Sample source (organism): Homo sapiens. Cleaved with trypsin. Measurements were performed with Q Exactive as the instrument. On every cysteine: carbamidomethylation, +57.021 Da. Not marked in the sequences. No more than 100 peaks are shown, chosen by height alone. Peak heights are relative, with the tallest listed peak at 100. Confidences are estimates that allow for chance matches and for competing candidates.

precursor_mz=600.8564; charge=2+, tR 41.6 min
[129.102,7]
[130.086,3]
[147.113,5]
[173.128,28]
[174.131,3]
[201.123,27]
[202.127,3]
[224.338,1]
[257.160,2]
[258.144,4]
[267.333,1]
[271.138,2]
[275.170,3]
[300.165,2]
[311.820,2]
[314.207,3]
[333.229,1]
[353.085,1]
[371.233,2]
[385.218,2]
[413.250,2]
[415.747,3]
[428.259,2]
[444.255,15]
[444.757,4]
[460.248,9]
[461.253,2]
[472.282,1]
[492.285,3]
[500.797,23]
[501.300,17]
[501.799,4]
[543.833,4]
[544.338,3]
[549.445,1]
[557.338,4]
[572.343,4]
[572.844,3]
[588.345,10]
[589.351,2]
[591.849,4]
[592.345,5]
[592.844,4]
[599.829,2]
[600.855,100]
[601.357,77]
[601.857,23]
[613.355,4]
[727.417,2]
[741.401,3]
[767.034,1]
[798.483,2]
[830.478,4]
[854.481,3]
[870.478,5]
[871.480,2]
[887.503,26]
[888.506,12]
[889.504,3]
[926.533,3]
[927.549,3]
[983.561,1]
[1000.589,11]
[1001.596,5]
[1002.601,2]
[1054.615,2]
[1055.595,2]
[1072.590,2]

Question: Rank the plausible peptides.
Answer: SLIGK(gg)KGQQK
Confidence: almost certain, 99%

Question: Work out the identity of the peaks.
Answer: 600.855 [p++], 601.357 [p++ iso1], 173.128 [a2], 201.123 [b2], 887.503 [y7], 601.857 [p++ iso2], 500.797 [y8++], 501.300 [y8++ iso1], 444.255 [y7++], 888.506 [y7 iso1], 1000.589 [y8], 588.345 [y5], 460.248 [y4], 129.102 [y1-H2O], 1001.596 [y8 iso1], 592.345 [p-NH3++], 870.478 [y7-NH3], 147.113 [y1], 830.478 [y6], 613.355 [b5], 444.757 [y7++ iso1], 591.849 [p-H2O++], 501.799 [y8++ iso2], 592.844 [p-NH3++ iso1], 258.144 [y2-NH3], 557.338 [y9++], 275.170 [y2], 314.207 [b3], 130.086 [y1-NH3], 889.504 [y7 iso2], 174.131 [a2 iso1], 415.747 [y6++], 926.533 [b8], 202.127 [b2 iso1], 492.285 [y8-NH3++], 413.250 [internal-IGK(gg)], 257.160 [y2-H2O], 1054.615 [b9], 461.253 [y4 iso1], 371.233 [b4], 871.480 [y7-NH3 iso1], 589.351 [y5 iso1], 300.165 [internal-GK(gg)], 1002.601 [y8 iso2], 428.259 [internal-GK(gg)K], 385.218 [y3-H2O], 798.483 [b7], 983.561 [y8-NH3]

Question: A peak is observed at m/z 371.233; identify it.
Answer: Identity of m/z 371.233: b4 - the first 4 residues (SLIG), charge 1+.

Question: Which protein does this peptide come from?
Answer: Histone H2A.Z (H2AZ1, P0C0S5), residues 117 to 126; number of other genes with the same peptide: 1.

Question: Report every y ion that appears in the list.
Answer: y1, y2, y4, y5, y6, y7, y8 and y9.